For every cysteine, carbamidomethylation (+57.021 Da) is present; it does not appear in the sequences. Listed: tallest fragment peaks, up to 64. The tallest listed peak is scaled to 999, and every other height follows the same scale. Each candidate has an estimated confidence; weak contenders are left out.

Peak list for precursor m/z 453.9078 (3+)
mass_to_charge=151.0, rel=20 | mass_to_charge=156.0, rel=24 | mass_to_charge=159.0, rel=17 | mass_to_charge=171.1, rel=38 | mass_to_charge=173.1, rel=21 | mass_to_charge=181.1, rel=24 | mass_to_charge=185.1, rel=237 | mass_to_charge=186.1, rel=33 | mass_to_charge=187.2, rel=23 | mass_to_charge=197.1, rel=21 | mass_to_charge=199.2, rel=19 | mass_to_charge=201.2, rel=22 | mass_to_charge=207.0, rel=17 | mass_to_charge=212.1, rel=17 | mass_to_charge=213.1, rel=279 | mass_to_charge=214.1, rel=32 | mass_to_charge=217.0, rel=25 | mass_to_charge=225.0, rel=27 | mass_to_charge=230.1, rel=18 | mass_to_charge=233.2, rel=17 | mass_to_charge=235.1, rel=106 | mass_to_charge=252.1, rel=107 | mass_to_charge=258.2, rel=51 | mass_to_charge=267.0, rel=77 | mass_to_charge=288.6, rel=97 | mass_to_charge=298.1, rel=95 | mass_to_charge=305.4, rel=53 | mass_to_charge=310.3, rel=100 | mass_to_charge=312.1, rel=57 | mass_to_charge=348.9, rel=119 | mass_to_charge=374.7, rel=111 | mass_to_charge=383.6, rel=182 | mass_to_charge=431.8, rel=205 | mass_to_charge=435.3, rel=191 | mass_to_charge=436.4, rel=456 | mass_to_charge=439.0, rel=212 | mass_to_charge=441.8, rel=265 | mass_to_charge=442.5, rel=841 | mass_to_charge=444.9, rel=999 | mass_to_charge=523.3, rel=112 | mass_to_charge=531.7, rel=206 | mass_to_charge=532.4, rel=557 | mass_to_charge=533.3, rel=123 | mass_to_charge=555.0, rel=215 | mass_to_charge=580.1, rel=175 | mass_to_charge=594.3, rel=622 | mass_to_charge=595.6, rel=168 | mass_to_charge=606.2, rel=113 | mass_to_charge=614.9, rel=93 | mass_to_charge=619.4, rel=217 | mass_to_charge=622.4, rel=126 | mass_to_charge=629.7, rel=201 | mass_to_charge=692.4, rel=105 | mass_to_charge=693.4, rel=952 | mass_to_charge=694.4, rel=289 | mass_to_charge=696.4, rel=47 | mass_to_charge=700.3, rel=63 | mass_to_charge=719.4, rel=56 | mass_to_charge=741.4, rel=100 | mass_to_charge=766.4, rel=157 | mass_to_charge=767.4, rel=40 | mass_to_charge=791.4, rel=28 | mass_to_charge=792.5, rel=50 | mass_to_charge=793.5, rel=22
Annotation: 235.1 is b_2-NH3; 252.1 is b_2; 310.3 is y_5++; 383.6 is y_6++; 435.3 is y_3; 531.7 is b_9++; 532.4 is y_4; 533.3 is y_4 isotope; 555.0 is y_9++; 594.3 is b_5; 619.4 is y_5; 741.4 is b_6; 766.4 is y_6; 767.4 is y_6 isotope
Assignment: NHLTQFSPHFK[Label:2H(4)] 0.99
Modifications: a SILAC label on K11
Molecular formula: C63H86[2H]4N18O16
Error: -1.3 ppm
Matched intensity: 29%
Cleavages seen: 6 of 10
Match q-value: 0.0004
Protein: Glycogen debranching enzyme (AGL, P35573)
Position in protein: 865-875
Organism: Homo sapiens
Stretches of unproven order: N1-H2, L3-Q5, F10-K11

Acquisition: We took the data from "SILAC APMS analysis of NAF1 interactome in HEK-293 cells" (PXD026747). The specimen is from Homo sapiens. Experimental condition: strain: Flp-In T-REx 293; material: cells; time: 3 h induction. Enzyme used for proteolysis: trypsin. Instrument: LTQ Orbitrap Elite. Fragment tolerance: 0.5 m/z.